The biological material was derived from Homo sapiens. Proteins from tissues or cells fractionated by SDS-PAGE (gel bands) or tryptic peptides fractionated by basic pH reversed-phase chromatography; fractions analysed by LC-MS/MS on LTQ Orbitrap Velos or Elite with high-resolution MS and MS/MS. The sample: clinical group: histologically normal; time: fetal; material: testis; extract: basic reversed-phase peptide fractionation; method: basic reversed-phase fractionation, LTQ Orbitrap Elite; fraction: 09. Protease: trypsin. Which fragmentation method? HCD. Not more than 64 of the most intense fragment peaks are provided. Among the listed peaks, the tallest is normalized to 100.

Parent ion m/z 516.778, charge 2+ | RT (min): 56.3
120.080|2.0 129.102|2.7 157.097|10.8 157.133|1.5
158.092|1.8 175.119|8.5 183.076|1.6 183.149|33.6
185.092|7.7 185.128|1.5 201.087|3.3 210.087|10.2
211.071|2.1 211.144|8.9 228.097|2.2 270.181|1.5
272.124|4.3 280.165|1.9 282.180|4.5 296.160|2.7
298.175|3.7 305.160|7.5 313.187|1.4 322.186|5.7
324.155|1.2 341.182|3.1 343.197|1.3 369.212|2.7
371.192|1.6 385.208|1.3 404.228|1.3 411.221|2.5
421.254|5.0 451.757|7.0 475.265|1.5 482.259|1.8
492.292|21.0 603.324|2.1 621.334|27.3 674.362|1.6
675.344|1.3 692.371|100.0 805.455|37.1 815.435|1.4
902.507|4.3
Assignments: 175.119 y1 +R | 322.186 y2 +F | 421.254 y3 +V | 492.292 y4 +A | 621.334 y5 +E | 692.371 y6 +A | 805.455 y7 +I | 902.507 y8 +P | 451.757 y8(2+) | 228.097 b2 +[Carbamyl]-SP | 341.182 b3 +I | 158.092 y1-17 | 305.160 y2-17 | 404.228 y3-17 | 475.265 y4-17 | 603.324 y5-18 | 674.362 y6-18 | 675.344 y6-17 | 210.087 b2-18 | 313.187 a3 | 157.133 IA-28 internal | 183.076 AE-18 internal | 183.149 PI-28 internal | 185.128 IA internal | 201.087 AE internal | 211.144 PI internal | 272.124 AEA internal | 282.180 PIA internal | 371.192 AEAV internal | 385.208 IAEA internal | 411.221 PIAE internal | 482.259 PIAEA internal | 120.080 imm. F
Rank 1: [Carbamyl]-SPIAEAVFR - almost certain, 99%
Formula: C46H73N13O14
Bonds covered: 8 of 8
Protein match: Low molecular weight phosphotyrosine protein phosphatase (ACP1, P24666)
Protein's organism: Homo sapiens
Precursor neutral mass: 1031.541 Da
Residues whose order the peaks leave open: none